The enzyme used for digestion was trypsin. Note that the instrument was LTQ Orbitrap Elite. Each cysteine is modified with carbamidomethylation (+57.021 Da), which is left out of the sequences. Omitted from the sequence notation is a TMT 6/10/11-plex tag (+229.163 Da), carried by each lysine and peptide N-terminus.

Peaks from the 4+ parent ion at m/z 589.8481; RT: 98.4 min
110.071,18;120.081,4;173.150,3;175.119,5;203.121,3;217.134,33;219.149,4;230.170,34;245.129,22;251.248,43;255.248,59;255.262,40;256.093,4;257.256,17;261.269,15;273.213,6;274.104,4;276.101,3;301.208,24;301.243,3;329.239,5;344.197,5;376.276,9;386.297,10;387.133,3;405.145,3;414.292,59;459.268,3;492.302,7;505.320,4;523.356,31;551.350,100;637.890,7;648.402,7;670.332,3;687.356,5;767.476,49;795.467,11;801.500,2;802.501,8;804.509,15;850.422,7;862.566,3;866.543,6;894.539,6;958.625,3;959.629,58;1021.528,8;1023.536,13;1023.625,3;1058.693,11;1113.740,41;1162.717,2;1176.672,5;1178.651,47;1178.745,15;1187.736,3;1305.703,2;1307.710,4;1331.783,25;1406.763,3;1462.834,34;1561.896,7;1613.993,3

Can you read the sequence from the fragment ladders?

Precursor m/z 589.8481 at 4+ works out to 2355.363 Da neutral mass.

Series: y; read from: C-terminus; start: water plus a proton (19.018):
y1 376.276: +357.258 = K(+229.16)
y2 505.320: +129.044 = E
y3 862.566: +357.246 = K(+229.16)
y4 959.629: +97.063 = P
y5 1058.693: +99.064 = V
y6 1187.736: +129.043 = E
y8 1331.783: +144.047 = a gap that fits G + S (order open)
y9 1462.834: +131.051 = M
y10 1561.896: +99.062 = V
Going from the last y ion to the whole peptide (MH+): 794.47 = residues left unassigned

b ladder, read from the N-terminal end, beginning with a proton (1.007):
b1 301.208: +300.201 = A with the terminal +229.16
b2 414.292: +113.084 = L/I
b3 551.350: +137.058 = H
b4 648.402: +97.052 = P
b5 795.467: +147.065 = F
b6 894.539: +99.072 = V

So far the sequence reads ALHPFVM{144.047}EVPKEK, with masses in place of the unread parts. L = Leu or Ile.

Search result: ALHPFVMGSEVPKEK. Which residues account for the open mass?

GS accounts for the 144.047 gap (calc. 144.053).
Peptide mass: 2355.359 Da (calculated).

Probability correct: 0.99
Assignments: 376.276 = y1 | 505.320 = y2 | 862.566 = y3 | 959.629 = y4 | 1058.693 = y5 | 1187.736 = y6 | 637.890 = y7++ | 1331.783 = y8 | 1462.834 = y9 | 1561.896 = y10 | 301.208 = b1 | 414.292 = b2 | 551.350 = b3 | 648.402 = b4 | 795.467 = b5 | 894.539 = b6 | 273.213 = a1 | 386.297 = a2 | 523.356 = a3 | 767.476 = a5 | 866.543 = a6 | 217.134 = internal PF-CO | 245.129 = internal PF | 256.093 = internal GSE-H2O | 274.104 = internal GSE | 276.101 = internal MGS | 344.197 = internal PFV | 405.145 = internal MGSE | 110.071 = immonium H | 120.081 = immonium F | 230.170 = whole tag